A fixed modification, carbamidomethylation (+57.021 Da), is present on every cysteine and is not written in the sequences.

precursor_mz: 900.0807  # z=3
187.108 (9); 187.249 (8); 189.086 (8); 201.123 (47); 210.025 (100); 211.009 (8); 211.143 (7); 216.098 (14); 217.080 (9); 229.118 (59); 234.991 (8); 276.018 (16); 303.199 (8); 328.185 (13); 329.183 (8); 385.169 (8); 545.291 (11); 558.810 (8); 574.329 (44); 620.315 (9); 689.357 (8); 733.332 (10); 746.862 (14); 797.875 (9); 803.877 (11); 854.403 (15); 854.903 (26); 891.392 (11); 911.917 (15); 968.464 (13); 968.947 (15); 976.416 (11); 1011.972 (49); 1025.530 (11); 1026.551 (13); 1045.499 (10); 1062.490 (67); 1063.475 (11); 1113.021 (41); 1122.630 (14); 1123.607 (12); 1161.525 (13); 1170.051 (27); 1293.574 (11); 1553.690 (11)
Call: LDMNTTSLDTDEMDRTGIDLGATGR
Reliability: 0.99
Chemical formula: C107H180N32O45S2
Error: -0.7 ppm
Explained intensity: 56%
Protein: Caper, isoform A (Caper, Q9VM49)
Location: 415-439
Taxon: Drosophila melanogaster
Measured neutral mass: 2697.220 Da
Order not shown by the fragments: L1-D2, D11-D14, R15-I18, L20-R25
Identified fragments:
187.108 (9) = ?; 187.249 (8) = ?; 189.086 (8) = int TS; 201.123 (47) = a2; 210.025 (100) = ?; 211.009 (8) = ?; 211.143 (7) = ?; 216.098 (14) = int NT; 217.080 (9) = int DT; 229.118 (59) = b2; 234.991 (8) = ?; 276.018 (16) = ?; 303.199 (8) = ?; 328.185 (13) = ?; 329.183 (8) = ?; 385.169 (8) = ?; 545.291 (11) = ?; 558.810 (8) = y11(2+); 574.329 (44) = y6; 620.315 (9) = ?; 689.357 (8) = y7; 733.332 (10) = ?; 746.862 (14) = ?; 797.875 (9) = ?; 803.877 (11) = y15(2+); 854.403 (15) = y16(2+); 854.903 (26) = y16(2+) isotope; 891.392 (11) = ?; 911.917 (15) = y17(2+); 968.464 (13) = y18(2+); 968.947 (15) = ?; 976.416 (11) = ?; 1011.972 (49) = y19(2+); 1025.530 (11) = ?; 1026.551 (13) = ?; 1045.499 (10) = ?; 1062.490 (67) = y20(2+); 1063.475 (11) = ?; 1113.021 (41) = y21(2+); 1122.630 (14) = ?; 1123.607 (12) = ?; 1161.525 (13) = y22-NH3(2+); 1170.051 (27) = y22(2+); 1293.574 (11) = ?; 1553.690 (11) = ?

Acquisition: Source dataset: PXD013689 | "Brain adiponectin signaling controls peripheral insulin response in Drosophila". Sample from Drosophila melanogaster. Experimental condition: material: whole larvae lysate; extract: anti-Myc immunoprecipitation. Digest: trypsin. The instrument in this experiment was Q Exactive.